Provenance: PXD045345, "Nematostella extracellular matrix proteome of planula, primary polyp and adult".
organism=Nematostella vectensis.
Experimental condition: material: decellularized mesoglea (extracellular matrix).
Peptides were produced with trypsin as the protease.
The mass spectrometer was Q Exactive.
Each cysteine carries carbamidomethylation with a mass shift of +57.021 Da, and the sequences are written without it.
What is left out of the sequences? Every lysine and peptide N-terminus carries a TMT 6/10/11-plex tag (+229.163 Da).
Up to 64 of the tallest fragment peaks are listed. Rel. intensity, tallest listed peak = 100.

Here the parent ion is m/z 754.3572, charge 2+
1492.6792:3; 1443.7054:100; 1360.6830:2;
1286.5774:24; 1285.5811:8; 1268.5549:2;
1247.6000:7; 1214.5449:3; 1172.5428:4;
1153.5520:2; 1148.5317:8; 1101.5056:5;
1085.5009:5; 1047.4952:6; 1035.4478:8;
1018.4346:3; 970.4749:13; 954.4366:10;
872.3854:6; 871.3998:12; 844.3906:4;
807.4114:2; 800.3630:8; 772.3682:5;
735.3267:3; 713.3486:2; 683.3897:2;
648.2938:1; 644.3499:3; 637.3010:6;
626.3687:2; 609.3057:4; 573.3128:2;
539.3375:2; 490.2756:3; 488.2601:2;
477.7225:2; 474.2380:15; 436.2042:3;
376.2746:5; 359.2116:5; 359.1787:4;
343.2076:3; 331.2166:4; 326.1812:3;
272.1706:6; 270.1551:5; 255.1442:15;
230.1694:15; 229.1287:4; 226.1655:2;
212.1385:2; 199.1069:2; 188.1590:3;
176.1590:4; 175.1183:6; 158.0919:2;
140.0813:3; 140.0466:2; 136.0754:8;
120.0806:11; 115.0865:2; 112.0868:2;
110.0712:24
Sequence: EDYYAM(+15.99)FAPR (confidence 99%)
Molecular formula: C66[13C]4H99N14[15N]O20S | Monoisotopic mass: 1506.7016 Da | Precursor mass error: -1.2 ppm | Matched intensity: 41% | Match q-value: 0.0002 | Residues whose order the peaks leave open: none
Matched peaks: 175.12 y1, 272.17 y2, 343.21 y3, 490.28 y4, 436.20 y7 2+, 359.21 b1, 474.24 b2, 637.30 b3, 800.36 b4, 871.40 b5, 1018.43 b6, 158.09 y1-NH3, 255.14 y2-NH3, 326.18 y3-NH3, 573.31 y5-CH4SO, 644.35 y6-CH4SO, 807.41 y7-CH4SO, 970.47 y8-CH4SO, 1085.50 y9-CH4SO, 954.44 b6-CH4SO, 1101.51 b7-CH4SO, 1172.54 b8-CH4SO, 331.22 a1, 609.31 a3, 772.37 a4, 112.09 R-NH3 immonium, 120.08 F immonium, 136.08 Y immonium, 230.17 tag ion